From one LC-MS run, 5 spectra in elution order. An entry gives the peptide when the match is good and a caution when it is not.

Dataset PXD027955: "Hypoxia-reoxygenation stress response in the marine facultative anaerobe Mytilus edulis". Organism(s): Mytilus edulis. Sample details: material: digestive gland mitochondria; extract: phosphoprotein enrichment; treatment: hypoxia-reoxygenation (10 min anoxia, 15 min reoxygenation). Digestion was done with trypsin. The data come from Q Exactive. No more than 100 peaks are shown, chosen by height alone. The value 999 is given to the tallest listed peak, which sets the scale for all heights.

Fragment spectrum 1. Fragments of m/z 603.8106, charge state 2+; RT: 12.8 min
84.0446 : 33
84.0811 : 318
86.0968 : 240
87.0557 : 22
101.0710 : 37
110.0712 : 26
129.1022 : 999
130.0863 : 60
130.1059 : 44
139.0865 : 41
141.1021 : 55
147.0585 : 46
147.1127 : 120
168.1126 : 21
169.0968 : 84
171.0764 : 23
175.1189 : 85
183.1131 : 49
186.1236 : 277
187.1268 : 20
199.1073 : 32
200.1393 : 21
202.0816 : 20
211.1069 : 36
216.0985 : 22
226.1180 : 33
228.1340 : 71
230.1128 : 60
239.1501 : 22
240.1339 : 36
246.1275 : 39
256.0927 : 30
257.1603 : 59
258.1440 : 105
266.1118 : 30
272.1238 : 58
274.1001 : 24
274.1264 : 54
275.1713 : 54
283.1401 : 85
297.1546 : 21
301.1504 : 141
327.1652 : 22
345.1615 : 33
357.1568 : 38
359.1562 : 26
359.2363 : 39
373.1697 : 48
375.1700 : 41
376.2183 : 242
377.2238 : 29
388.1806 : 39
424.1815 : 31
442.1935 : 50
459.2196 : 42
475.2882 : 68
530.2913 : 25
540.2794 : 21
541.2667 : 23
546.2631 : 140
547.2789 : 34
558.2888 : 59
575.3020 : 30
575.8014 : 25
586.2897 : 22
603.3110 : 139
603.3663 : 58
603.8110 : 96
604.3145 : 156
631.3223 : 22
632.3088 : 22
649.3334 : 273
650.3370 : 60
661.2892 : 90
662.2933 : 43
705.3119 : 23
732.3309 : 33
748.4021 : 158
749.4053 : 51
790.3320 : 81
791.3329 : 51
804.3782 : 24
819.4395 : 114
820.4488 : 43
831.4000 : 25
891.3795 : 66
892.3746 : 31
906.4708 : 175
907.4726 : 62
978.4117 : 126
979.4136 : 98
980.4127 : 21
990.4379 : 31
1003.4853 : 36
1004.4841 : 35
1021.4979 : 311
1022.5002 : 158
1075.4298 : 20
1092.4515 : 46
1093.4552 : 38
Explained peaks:
* 129.1022 = y1-H2O
* 84.0811 = K-NH3 immonium
* 1021.4979 = y9
* 186.1236 = b2
* 649.3334 = y5
* 376.2183 = y3
* 906.4708 = y8
* 1022.5002 = y9 M+1
* 748.4021 = y6
* 301.1504 = b3
* 147.1127 = y1
* 819.4395 = y7
* 258.1440 = y2-NH3
* 603.8110 = p++
* 283.1401 = b3-H2O
* 169.0968 = b2-NH3
* 475.2882 = y4
* 907.4726 = y8 M+1
* 130.0863 = y1-NH3
* 650.3370 = y5 M+1
* 230.1128 = b5++
* 257.1603 = y2-H2O
* 558.2888 = b6
* 275.1713 = y2
* 749.4053 = y6 M+1
* 442.1935 = b5-NH3
* 373.1697 = DSAV internal
* 130.1059 = y1-H2O M+1
* 820.4488 = y7 M+1
* 459.2196 = b5
* 375.1700 = C[+71.0371]VT internal
* 388.1806 = b4
* 357.1568 = C[+71.0371]VT-H2O internal
* 101.0710 = Q immonium
* 1003.4853 = y9-H2O
* 1004.4841 = y9-H2O M+1
* 84.0446 = Q-NH3 immonium
* 345.1615 = AVC[+71.0371] internal
* 732.3309 = b7
* 575.3020 = y10++
* 377.2238 = y3 M+1
* 831.4000 = b8
* 575.8014 = y10++ M+1
* 530.2913 = a6
* 541.2667 = b6-NH3
* 632.3088 = y5-NH3
* 631.3223 = y5-H2O
* 540.2794 = b6-H2O
* 168.1126 = b2-H2O
* 187.1268 = b2 M+1
Peptide call: GKDSAVC[+71.0371]VTQK - fairly high, 90%
Formula: C49H87N15O18S | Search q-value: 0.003 | Protein: Proteasome subunit alpha type (MEDL_52986, A0A8S3UDH9) | Stretches of unproven order: none

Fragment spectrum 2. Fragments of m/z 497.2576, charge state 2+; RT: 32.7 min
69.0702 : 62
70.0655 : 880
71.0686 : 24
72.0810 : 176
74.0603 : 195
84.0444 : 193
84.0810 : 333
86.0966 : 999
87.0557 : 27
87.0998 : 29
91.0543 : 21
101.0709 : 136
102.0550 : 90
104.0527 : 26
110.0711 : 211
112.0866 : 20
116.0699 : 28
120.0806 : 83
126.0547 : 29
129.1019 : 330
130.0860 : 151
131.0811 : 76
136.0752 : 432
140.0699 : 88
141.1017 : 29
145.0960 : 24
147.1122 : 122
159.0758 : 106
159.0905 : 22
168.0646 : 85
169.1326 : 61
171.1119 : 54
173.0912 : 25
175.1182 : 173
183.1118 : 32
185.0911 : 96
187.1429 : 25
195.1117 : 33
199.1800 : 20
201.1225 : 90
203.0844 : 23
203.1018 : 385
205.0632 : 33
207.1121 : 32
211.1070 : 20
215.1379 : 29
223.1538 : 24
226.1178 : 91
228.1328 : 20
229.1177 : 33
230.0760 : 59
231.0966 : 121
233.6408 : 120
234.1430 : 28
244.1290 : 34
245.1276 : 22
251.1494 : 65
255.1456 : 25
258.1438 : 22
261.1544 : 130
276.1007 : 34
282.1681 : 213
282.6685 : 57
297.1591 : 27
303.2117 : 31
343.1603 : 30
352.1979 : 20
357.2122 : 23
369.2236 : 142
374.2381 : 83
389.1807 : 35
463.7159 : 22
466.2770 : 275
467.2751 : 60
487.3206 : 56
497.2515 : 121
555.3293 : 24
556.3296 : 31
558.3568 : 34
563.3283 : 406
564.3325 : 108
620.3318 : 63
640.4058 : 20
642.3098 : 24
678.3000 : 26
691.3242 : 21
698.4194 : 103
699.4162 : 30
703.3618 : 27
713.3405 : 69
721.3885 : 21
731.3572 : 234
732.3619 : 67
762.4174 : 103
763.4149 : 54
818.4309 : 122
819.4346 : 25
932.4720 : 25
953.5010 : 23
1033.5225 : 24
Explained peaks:
* 86.0966 = L/I immonium
* 203.1018 = a2
* 84.0810 = K-NH3 immonium
* 129.1019 = y1-H2O
* 74.0603 = a1
* 84.0444 = E-H2O immonium
* 130.0860 = y1-NH3
* 261.1544 = y2
* 147.1122 = y1
* 231.0966 = b2
* 762.4174 = y7
* 698.4194 = y7-CH4SO
* 102.0550 = E immonium
* 374.2381 = y3
* 487.3206 = y4
* 763.4149 = y7 M+1
* 389.1807 = GM[+15.9949]AL internal
* 244.1290 = y2-NH3
* 276.1007 = GM[+15.9949]A internal
* 558.3568 = y5
* 699.4162 = y7-CH4SO M+1
* 87.0998 = L/I immonium M+1
* 87.0557 = N immonium
* 104.0527 = M immonium
* 357.2122 = y3-NH3
Peptide call: TEGM[+15.9949]ALLNK via the M+1 peak - fairly high, 95%
Formula: C41H73N11O15S | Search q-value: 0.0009 | Protein: Eukaryotic translation initiation factor 2 subunit 1 (MEDL_47404, A0A8S3TTB9) | Stretches of unproven order: T1-E2, G3-M4

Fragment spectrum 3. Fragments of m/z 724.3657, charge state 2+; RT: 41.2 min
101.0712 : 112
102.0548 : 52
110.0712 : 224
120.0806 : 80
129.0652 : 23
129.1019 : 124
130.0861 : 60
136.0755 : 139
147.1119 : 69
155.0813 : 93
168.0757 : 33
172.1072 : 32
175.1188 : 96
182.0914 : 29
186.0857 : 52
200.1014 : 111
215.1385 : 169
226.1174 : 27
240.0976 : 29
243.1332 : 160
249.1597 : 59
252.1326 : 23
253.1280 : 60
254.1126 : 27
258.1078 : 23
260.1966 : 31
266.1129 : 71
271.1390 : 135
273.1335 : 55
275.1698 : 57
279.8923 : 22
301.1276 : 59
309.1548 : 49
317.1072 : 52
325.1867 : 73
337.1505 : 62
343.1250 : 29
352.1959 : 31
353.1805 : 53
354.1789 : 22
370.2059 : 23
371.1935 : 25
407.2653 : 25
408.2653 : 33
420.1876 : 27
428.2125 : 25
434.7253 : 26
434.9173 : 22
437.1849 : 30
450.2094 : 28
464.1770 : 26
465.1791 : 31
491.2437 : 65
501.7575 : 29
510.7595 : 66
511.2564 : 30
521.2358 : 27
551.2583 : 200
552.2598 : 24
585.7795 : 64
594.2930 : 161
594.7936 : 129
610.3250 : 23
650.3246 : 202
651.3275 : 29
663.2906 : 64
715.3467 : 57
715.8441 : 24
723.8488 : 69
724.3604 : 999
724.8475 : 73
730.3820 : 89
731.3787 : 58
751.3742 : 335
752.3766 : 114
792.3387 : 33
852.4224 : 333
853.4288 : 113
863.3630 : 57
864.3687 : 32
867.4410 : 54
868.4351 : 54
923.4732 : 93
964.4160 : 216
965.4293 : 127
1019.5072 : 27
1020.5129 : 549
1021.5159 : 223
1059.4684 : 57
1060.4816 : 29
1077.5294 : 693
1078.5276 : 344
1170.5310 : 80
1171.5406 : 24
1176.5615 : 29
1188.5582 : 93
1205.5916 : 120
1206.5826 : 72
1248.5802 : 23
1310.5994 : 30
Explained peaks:
* 724.3604 = p++
* 1077.5294 = y10
* 1020.5129 = y9
* 1078.5276 = y10 M+1
* 751.3742 = y6
* 852.4224 = y7
* 1021.5159 = y9 M+1
* 650.3246 = y5
* 551.2583 = y4
* 215.1385 = a2
* 594.2930 = y11-H2O++
* 243.1332 = b2
* 594.7936 = y11-H2O++ M+1
* 1205.5916 = y11
* 752.3766 = y6 M+1
* 853.4288 = y7 M+1
* 101.0712 = Q immonium
* 175.1188 = y1
* 1188.5582 = y11-NH3
* 155.0813 = GP internal
* 510.7595 = y9++
* 353.1805 = b3-H2O
* 102.0548 = E immonium
* 186.0857 = QG internal
* 511.2564 = y9++ M+1
* 240.0976 = EQ-H2O internal
* 651.3275 = y5 M+1
* 501.7575 = y9-H2O++
* 450.2094 = y3
* 226.1174 = GPA internal
* 428.2125 = b4
* 371.1935 = b3
* 552.2598 = y4 M+1
* 258.1078 = EQ internal
* 354.1789 = QGPA internal
Peptide call: LEQGPATTVTC[+71.0371]TR - fairly high, 90%
Formula: C59H102N18O22S | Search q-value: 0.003 | Protein: Pyruvate dehydrogenase E1 component subunit alpha (MEDL_43508, A0A8S3THU1) | Stretches of unproven order: L1-E2, P5-A6, C11-T12

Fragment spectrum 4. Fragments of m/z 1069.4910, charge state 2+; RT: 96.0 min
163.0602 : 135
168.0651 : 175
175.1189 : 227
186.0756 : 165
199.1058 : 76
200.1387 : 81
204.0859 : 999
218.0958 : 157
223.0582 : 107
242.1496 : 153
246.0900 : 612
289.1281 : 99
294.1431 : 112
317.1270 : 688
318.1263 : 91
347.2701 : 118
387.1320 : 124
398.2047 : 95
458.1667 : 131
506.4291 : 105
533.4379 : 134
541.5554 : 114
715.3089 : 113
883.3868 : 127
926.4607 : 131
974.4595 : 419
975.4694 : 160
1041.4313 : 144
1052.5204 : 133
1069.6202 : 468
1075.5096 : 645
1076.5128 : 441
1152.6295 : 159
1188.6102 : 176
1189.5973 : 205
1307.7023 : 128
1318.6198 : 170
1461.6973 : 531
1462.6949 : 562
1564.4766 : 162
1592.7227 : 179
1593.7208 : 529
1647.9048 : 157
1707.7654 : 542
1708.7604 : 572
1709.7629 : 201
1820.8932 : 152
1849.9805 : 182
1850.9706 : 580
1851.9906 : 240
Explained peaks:
* 317.1270 = b3
* 1075.5096 = y9
* 246.0900 = b2
* 1708.7604 = y15 M+1
* 1462.6949 = y13 M+1
* 1707.7654 = y15
* 1461.6973 = y13
* 1593.7208 = y14 M+1
* 1076.5128 = y9 M+1
* 974.4595 = y8
* 175.1189 = y1
* 1709.7629 = y15 M+2
* 1592.7227 = y14
* 1188.6102 = y10
* 975.4694 = y8 M+1
* 218.0958 = a2
* 289.1281 = a3
Peptide call: NMAIDMGSEITSQNNQLDR via the M+1 peak - high, 99%
Formula: C84H141N27O34S2 | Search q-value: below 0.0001 | Protein: Synaptosomal-associated protein (MEDL_64888, A0A8S3VAL0) | Stretches of unproven order: N1-M2, G7-E9, S12-D18

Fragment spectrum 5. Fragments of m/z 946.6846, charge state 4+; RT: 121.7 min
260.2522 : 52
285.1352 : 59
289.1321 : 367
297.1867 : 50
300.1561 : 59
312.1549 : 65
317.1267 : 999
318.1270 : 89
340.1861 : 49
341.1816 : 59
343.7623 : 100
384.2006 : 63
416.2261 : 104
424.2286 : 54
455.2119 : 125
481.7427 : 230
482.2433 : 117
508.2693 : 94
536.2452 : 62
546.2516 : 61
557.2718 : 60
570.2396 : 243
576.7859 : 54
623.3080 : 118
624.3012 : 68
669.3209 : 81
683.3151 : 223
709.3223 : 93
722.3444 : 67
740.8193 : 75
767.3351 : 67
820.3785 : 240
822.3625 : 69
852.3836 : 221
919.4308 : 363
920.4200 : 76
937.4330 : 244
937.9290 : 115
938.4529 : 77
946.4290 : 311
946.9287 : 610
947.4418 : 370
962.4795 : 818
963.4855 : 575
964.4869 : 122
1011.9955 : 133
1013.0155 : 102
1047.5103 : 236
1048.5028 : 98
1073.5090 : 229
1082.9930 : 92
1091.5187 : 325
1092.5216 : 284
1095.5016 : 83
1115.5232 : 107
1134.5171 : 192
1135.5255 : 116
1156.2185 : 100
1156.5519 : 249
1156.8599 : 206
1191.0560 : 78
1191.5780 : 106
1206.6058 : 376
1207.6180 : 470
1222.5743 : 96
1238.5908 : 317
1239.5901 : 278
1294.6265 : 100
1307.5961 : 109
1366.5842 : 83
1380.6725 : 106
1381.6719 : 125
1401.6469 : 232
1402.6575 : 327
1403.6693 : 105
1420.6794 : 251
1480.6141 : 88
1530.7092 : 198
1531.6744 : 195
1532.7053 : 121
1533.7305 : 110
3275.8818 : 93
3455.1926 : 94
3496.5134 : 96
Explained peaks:
* 317.1267 = b3
* 962.4795 = y8
* 963.4855 = y8 M+1
* 289.1321 = a3
* 1402.6575 = b13-H2O
* 1091.5187 = y9
* 1238.5908 = y10
* 1092.5216 = y9 M+1
* 1239.5901 = y10 M+1
* 570.2396 = PLEDD internal
* 1401.6469 = y11
* 481.7427 = y8++
* 1073.5090 = y9-H2O
* 683.3151 = PDVSHF internal
* 852.3836 = b8
* 1530.7092 = y12
* 455.2119 = b12+++
* 964.4869 = y8 M+2
* 623.3080 = y5
* 482.2433 = y8++ M+1
* 1115.5232 = y18-H2O++
* 1403.6693 = b13-H2O M+1
* 508.2693 = y4
* 318.1270 = b3 M+1
* 1191.0560 = b21++
* 312.1549 = y5++
* 384.2006 = FHV internal
* 536.2452 = PDVSH internal
* 285.1352 = HF internal
* 340.1861 = EPL internal
Peptide call: C[+57.0215]GVPDVSHFHVQGNM[+15.9949]DIKDVEYFEPLEDDFVK via the M+2 peak - medium, 70%; alternatively C[+57.0215]GVPDVSHFHVQGN[+0.9840]M[+15.9949]DIKDVEYFEPLEDDFVK via the M+1 peak - very low, 10%
Either deamidation, or the instrument picked a heavier isotope.